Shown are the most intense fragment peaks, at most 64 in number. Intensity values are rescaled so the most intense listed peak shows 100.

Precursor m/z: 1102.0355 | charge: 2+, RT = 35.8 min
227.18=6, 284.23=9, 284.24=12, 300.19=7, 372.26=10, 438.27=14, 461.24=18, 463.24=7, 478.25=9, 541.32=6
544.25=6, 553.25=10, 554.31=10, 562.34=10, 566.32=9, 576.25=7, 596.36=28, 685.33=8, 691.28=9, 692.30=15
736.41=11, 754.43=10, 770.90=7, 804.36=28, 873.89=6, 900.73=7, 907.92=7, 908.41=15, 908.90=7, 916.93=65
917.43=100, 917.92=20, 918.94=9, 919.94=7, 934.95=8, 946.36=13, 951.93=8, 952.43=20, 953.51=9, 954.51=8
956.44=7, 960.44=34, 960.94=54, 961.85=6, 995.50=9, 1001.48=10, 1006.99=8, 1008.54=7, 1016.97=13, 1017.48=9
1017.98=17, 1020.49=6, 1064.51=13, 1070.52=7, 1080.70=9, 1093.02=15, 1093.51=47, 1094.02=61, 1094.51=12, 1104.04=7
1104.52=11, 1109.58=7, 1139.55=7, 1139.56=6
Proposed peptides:
  VALSPQGTAQGELFLDDGHTF (prob. 0.99)
Formula: C98H147N25O33; Calculated monoisotopic mass: 2202.0593 Da; Share of listed intensity explained: 39%; Backbone bonds with an ion: 10 of 20; Neutral mass: 2202.056 Da
Ion assignments: 284.24 b3+, 461.24 y4+, 576.25 y5+, 596.36 b6+, 691.28 y6+, 736.41 b8-H2O+, 754.43 b8+, 804.36 y7+, 907.92 y17-H2O++, 916.93 y17++, 960.44 y18++, 1016.97 y19++, 1064.51 y9+, 1093.51 parent-H2O++, 1094.02 parent-NH3++, 1139.55 b12+

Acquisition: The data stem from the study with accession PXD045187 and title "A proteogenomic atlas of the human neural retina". The sample comes from Homo sapiens. Sample conditions: material: neural retina; clinical group: healthy (no visual impairment). Proteins were proteolysed with chymotrypsin. Run on timsTOF Pro 2. MS2 resolution: low (0.5 m/z tolerance).